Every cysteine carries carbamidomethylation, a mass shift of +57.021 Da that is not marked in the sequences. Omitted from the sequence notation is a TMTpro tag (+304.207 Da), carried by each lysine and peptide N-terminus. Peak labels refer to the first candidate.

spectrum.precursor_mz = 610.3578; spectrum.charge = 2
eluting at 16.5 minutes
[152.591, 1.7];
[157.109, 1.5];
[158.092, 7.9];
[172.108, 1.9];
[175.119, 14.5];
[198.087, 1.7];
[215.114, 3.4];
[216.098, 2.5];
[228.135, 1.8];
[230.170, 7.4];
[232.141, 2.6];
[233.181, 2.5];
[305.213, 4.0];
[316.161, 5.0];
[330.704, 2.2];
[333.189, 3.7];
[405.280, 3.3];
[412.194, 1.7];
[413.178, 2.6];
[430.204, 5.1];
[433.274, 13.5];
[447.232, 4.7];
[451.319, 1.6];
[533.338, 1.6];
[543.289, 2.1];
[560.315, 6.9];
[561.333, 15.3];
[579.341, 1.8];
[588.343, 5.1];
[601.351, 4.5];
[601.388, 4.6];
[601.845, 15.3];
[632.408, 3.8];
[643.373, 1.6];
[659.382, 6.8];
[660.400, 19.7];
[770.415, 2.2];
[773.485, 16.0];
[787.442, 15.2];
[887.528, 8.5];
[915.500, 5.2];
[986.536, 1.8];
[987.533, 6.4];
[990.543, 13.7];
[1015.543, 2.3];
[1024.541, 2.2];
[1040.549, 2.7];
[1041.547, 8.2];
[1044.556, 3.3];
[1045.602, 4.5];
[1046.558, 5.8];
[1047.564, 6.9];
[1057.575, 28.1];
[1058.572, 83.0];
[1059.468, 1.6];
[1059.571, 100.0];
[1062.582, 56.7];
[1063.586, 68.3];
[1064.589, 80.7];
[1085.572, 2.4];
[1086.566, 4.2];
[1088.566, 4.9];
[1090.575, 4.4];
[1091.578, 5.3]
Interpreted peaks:
- 157.109: y1-18
- 158.092: y1-17
- 175.119: y1
- 215.114: y2-17
- 232.141: y2
- 305.213: cleaved tag
- 316.161: y3-17
- 333.189: y3
- 405.280: a1
- 430.204: y4-17
- 433.274: b1
- 447.232: y4
- 533.338: a2
- 543.289: y5-17
- 560.315: y5
- 561.333: b2
- 601.351: precursor-18^2+
- 601.845: precursor-17^2+
- 632.408: a3
- 643.373: b3-17
- 659.382: y6
- 660.400: b3
- 770.415: y7-17
- 773.485: b4
- 787.442: y7
- 887.528: b5
- 1045.602: b7
Suggested sequence: QQVLNTGR
Chance of being right: 99%
Mods: only the fixed ones
Molecular formula: C45[13C]7H91N15[15N]2O16
Precursor mass error: +0.4 ppm
Bond coverage: 7 of 7
Protein match: Teneurin-4 (Tenm4, Q3UHK6)
Measured neutral mass: 1218.701 Da
Residues whose order the peaks leave open: none

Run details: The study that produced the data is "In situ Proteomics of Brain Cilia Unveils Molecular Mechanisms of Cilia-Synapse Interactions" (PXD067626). Sample organism: Mus musculus. Recorded for this sample: extract: streptavidin-enriched biotinylated proteins; fraction: fraction 7. Digestion: trypsin. Peptide fragmentation: HCD.